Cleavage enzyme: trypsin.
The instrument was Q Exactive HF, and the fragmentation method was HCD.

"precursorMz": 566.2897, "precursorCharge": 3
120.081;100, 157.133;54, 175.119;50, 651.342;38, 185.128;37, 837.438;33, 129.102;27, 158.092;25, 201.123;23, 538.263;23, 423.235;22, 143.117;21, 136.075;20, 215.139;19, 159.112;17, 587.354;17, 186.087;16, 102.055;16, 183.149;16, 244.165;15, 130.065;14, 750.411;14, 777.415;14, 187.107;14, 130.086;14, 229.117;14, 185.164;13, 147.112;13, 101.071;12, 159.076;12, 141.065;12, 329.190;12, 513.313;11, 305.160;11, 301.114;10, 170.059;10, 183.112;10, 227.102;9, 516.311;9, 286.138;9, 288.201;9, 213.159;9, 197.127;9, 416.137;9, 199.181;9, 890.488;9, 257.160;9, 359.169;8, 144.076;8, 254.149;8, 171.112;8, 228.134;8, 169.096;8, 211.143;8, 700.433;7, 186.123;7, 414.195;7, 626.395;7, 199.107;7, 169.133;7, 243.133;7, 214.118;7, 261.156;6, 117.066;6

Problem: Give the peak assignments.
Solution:
120.081 imm F
157.133 a2
158.092 y1-NH3
159.112 internal SV-CO
169.096 internal SV-H2O
175.119 y1
183.112 internal LS-H2O
185.128 b2
185.164 internal VL-CO
186.087 internal NA
187.107 internal SV
201.123 internal LS
213.159 internal VL
228.134 internal IN
229.117 internal LD
301.114 internal NAD
305.160 y2-NH3
414.195 internal INAD
416.137 internal NADD
423.235 y3
538.263 y4
651.342 y5
750.411 y6
837.438 y7

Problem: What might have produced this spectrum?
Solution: AINADDFLSVLDTFR
Estimated confidence: 99%